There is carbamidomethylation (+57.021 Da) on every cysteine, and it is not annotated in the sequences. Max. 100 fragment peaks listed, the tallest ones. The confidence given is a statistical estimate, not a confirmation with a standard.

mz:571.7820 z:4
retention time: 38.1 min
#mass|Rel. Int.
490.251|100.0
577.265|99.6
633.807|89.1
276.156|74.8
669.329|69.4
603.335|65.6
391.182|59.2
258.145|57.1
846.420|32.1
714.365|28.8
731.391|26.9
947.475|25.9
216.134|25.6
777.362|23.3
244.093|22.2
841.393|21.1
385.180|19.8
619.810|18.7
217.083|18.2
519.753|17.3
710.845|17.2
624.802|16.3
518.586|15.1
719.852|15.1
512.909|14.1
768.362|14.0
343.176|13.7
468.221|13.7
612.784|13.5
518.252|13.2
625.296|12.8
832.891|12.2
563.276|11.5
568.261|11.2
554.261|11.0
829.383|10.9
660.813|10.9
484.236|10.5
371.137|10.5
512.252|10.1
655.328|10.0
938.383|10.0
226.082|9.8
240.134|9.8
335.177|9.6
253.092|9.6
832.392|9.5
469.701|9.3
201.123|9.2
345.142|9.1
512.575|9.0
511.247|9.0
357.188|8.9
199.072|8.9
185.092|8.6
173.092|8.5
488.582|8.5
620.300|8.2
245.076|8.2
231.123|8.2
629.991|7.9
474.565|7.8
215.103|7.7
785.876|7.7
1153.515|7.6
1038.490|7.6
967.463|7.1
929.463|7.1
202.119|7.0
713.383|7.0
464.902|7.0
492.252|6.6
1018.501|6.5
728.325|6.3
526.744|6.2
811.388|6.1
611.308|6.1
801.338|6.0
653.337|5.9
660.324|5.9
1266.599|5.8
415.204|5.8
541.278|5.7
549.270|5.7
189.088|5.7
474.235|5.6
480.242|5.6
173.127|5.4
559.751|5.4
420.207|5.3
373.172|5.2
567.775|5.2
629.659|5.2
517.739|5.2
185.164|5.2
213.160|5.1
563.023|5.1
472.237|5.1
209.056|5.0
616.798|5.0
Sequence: SKHDGKGEQADLATDQLVDEK
Conf.: 99%
Alternatives: none
Modifications: none | Formula: C94H154N28O38 | Monoisotopic mass: 2283.0979 Da | Intensity explained: 78% | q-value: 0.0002 | Source protein: Uncharacterized protein (RvY_02173-1, A0A1D1UMK1) | Position in protein: 38-58 | Protein's organism: Ramazzottius varieornatus | Neutral mass: 2283.099 Da | Order not fixed by the main ion series: S1-K2, H3-D4, G5-K6, G7-E8, E20-K21
Peak assignments: 173.092 (int AT), 185.164 (int LV-CO), 189.088 (int TD-CO), 199.072 (int TD-H2O), 213.160 (int LV), 215.103 (int VD), 216.134 (b2), 217.083 (int TD), 244.093 (int DQ), 245.076 (int DE), 253.092 (int HD), 258.145 (y2-H2O), 276.156 (y2), 335.177 (b3-H2O), 345.142 (int TDQ), 373.172 (y3-H2O), 385.180 (b11+++), 391.182 (y3), 415.204 (y7-NH3++), 420.207 (b8++), 468.221 (b4), 472.237 (y4-H2O), 474.235 (y8++), 480.242 (b14+++), 484.236 (b9++), 490.251 (y4), 511.247 (b10-NH3++), 518.586 (b15+++), 519.753 (b10++), 568.261 (b11-H2O++), 577.265 (b11++), 603.335 (y5), 624.802 (b12-H2O++), 625.296 (b12-NH3++), 633.807 (b12++), 653.337 (b6), 660.324 (b13-H2O++), 660.813 (b13-NH3++), 669.329 (b13++), 710.845 (b14-H2O++), 713.383 (y6-H2O), 714.365 (y6-NH3), 719.852 (b14++), 731.391 (y6), 768.362 (b15-H2O++), 777.362 (b15++), 829.383 (y7-NH3), 832.392 (b16-H2O++), 832.891 (b16-NH3++), 841.393 (b16++), 846.420 (y7), 929.463 (y8-H2O), 947.475 (y8), 967.463 (b9), 1018.501 (y9), 1038.490 (b10), 1153.515 (b11), 1266.599 (b12)

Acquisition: Species in the dataset: Ramazzottius varieornatus and Hypsibius exemplaris. The sample: material: storage cells; treatment: starved 48 h. Digestion enzyme: trypsin. The peptide ions were fragmented by HCD; the mass spectrometer was Orbitrap Exploris 480.